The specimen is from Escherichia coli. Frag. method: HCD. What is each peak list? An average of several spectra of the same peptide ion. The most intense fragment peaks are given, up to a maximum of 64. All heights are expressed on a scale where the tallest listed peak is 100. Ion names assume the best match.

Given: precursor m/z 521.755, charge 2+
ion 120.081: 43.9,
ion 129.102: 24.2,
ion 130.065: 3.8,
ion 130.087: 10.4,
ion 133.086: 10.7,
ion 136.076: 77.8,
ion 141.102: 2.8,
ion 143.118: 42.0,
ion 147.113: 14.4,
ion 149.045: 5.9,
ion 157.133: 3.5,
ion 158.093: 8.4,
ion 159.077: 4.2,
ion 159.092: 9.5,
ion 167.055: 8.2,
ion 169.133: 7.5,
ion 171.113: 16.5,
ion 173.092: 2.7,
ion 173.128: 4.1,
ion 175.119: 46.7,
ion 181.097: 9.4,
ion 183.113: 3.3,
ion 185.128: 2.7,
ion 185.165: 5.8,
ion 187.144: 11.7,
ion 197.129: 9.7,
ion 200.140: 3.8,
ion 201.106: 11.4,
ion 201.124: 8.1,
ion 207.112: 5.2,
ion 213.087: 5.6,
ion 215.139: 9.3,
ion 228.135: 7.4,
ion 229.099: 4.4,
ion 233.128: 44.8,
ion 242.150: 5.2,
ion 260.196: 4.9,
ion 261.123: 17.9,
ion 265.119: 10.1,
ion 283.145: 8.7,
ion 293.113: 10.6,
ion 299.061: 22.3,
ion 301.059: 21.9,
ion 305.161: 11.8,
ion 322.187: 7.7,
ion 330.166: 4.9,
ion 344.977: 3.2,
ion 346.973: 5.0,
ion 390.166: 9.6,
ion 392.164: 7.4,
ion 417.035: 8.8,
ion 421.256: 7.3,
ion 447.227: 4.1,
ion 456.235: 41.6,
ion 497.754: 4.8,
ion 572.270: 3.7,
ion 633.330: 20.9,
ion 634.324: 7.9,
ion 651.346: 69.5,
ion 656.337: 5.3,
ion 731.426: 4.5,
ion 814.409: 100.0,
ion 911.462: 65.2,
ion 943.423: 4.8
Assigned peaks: 814.41 = y6, 136.08 = imm Y, 651.35 = y5, 911.46 = y7, 175.12 = y1, 233.13 = internal PY-CO, 120.08 = imm F, 456.24 = y7 2+, 633.33 = y5-H2O, 261.12 = internal PY, 305.16 = y2-NH3, 201.11 = a2, 293.11 = internal YE, 265.12 = internal YE-CO, 390.17 = internal PYE, 158.09 = y1-NH3, 201.12 = internal TV, 634.32 = y5-NH3, 322.19 = y2, 392.16 = b3, 421.26 = y3, 330.17 = internal ETV, 229.10 = b2, 173.13 = internal TV-CO, 447.23 = y7-H2O 2+, 183.11 = internal TV-H2O
Suggested sequence: MPYETVFR (99%)
Modified residues: none
Share of listed intensity explained: 66%
Bond coverage: 6 of 7
Organism: Escherichia coli